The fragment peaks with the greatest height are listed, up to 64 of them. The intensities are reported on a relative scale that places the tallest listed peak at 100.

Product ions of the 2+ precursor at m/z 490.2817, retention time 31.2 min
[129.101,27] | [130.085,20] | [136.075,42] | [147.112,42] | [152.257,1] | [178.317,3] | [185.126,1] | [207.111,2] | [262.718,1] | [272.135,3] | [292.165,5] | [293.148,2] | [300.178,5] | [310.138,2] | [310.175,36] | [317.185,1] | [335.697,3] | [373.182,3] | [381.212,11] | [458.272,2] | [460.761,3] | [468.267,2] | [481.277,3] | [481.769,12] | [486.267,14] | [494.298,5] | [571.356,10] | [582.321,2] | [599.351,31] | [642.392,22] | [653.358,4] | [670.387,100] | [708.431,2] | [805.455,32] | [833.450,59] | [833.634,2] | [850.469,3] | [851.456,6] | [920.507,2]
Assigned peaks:
147.11 → y1 +K
310.18 → y2 +Y
381.21 → y3 +A
494.30 → y4 +L
708.43 → y6 +TI
272.14 → b2 +RD
373.18 → b3 +T
486.27 → b4 +I
599.35 → b5 +L
300.18 → b5^2+
670.39 → b6 +A
335.70 → b6^2+
833.45 → b7 +Y
129.10 → y1-H2O
130.09 → y1-NH3
292.17 → y2-H2O
293.15 → y2-NH3
582.32 → b5-NH3
653.36 → b6-NH3
458.27 → a4
571.36 → a5
642.39 → a6
805.46 → a7
481.28 → parent-H2O^2+
481.77 → parent-NH3^2+
136.08 → Y immonium
What it could be: {"RDTILAYK": "firm, 99%"}
Mods: none
Calculated mass: 978.5498 Da
Error: -1.0 ppm
Share of listed intensity explained: 94%
Cleavages seen: 6 of 7
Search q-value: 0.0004
Precursor neutral mass: 978.549 Da
Order not fixed by the main ion series: R1-D2

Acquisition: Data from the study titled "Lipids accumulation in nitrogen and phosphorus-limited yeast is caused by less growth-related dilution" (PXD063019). Species listed for the study: Yarrowia lipolytica and Rhodotorula toruloides. Proteolysis was carried out with trypsin. Note that fragmentation was by HCD.